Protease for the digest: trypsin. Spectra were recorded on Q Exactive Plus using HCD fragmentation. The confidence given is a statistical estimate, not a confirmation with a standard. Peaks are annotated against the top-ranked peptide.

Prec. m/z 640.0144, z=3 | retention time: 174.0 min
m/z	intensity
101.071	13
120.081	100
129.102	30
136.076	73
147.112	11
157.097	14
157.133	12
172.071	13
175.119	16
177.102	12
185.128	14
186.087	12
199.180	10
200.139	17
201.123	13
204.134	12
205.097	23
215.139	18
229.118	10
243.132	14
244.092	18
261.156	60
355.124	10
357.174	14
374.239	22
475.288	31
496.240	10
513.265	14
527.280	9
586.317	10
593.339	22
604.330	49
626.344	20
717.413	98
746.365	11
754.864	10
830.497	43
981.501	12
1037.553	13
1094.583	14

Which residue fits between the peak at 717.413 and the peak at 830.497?
A gap of 113.084 fits leucine or isoleucine (L/I), residue mass 113.084.

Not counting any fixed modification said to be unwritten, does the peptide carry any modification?
No, nothing to report.

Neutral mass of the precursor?
Computed: 1917.021 Da. Method: (m/z − 1.00728) × 3.

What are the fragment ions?
imm(Q) at 101.071 | a(2) at 129.102 | imm(Y) at 136.076 | y(1) at 147.112 | b(2) at 157.097 | internal NG at 172.071 | internal GQ at 186.087 | y(2) at 204.134 | internal TI at 215.139 | internal EL at 243.132 | internal NE at 244.092 | y(3) at 261.156 | internal LNE at 357.174 | y(4) at 374.239 | y(5) at 475.288 | b(5)-NH3 at 496.240 | b(5) at 513.265 | y(6)-H2O at 586.317 | y(6) at 604.330 | b(6) at 626.344 | y(7) at 717.413 | y(8) at 830.497

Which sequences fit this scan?
#1 VGLNELYNGQILETIGGK - 99%